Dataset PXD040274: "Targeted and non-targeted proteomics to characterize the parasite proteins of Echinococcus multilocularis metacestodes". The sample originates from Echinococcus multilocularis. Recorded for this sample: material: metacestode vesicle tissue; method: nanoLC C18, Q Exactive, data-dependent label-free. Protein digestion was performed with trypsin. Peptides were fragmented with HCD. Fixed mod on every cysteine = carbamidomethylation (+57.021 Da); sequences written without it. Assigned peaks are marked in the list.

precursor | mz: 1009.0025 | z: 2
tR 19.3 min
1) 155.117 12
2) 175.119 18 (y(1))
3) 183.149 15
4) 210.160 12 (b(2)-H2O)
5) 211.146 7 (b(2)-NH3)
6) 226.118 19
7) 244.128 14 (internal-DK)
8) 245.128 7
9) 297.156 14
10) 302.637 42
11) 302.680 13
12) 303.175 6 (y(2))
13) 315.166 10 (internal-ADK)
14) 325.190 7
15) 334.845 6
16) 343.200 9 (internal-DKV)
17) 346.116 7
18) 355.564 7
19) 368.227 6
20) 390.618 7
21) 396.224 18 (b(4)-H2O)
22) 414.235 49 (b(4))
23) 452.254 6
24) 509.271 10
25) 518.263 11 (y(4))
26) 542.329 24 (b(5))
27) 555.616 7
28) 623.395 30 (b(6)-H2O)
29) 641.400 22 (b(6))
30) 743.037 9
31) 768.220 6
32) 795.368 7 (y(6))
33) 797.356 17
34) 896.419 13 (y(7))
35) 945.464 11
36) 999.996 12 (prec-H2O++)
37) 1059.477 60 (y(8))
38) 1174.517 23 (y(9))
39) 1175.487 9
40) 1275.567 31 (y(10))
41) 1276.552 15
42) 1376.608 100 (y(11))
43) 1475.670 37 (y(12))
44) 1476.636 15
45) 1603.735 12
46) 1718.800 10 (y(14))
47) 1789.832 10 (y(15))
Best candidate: KVADKVTTDYTNYNTQR
How sure: 0.99
Mass error: -0.4 ppm | Matched intensity: 66% | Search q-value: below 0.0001 | Protein match: Thyroid hormone receptor interactor 10 (EmuJ_000125900, A0A087VYS2) | Location: 114-130 | Organism: Echinococcus multilocularis | Order not shown by the fragments: K1-V2, N12-Y13, N14-T15